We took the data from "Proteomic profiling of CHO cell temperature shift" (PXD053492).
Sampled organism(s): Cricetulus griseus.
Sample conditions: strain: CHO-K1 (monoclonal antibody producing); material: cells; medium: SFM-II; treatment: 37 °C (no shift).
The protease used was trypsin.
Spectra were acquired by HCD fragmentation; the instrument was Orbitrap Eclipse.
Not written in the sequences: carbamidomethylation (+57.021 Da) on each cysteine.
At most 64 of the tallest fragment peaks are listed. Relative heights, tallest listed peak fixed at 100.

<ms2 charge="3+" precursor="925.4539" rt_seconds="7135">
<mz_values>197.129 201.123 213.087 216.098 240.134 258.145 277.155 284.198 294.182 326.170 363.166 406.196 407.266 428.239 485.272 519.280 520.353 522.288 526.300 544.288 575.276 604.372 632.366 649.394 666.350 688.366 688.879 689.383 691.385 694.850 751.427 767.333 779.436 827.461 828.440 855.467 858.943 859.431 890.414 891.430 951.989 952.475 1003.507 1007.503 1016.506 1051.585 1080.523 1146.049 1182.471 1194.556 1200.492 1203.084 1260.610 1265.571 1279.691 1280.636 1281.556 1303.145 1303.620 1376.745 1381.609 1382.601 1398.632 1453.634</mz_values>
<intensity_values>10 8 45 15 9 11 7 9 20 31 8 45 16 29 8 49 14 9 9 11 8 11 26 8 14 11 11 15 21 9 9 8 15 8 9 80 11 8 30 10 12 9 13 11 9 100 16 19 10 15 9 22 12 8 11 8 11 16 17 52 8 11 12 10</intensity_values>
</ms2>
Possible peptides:
* SQFFEQGSSDSVVPDLPVPTLNAPSR, highly likely
Modifications: none
Monoisotopic mass: 2773.3559 Da
Mass error: -5.8 ppm
Explained intensity: 45%
Backbone bonds with an ion: 9 of 25
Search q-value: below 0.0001
Peak identities: [(216.098, "b2"), (294.182, "internal-PVP"), (326.170, "internal-PDL"), (363.166, "b3"), (407.266, "internal-LPVP"), (428.239, "y8++"), (526.300, "y10++"), (544.288, "y5"), (688.879, "y13++"), (689.383, "y13++ M+1"), (767.333, "b6"), (779.436, "y15-NH3++"), (855.467, "y8"), (1051.585, "y10"), (1182.471, "b11-H2O"), (1200.492, "b11"), (1279.691, "y12"), (1281.556, "b12-H2O"), (1376.745, "y13"), (1381.609, "b13-NH3"), (1382.601, "b13-NH3 M+1"), (1398.632, "b13")]
Another precursor seems to contribute: GISLNMEQWSQLKEQISDIDDAVR, 3+, precursor 925.79. Ions: b3 258.145, b5 485.272, y5 575.276, y6 688.366, y8 890.414, y9 1003.507, y11 1260.610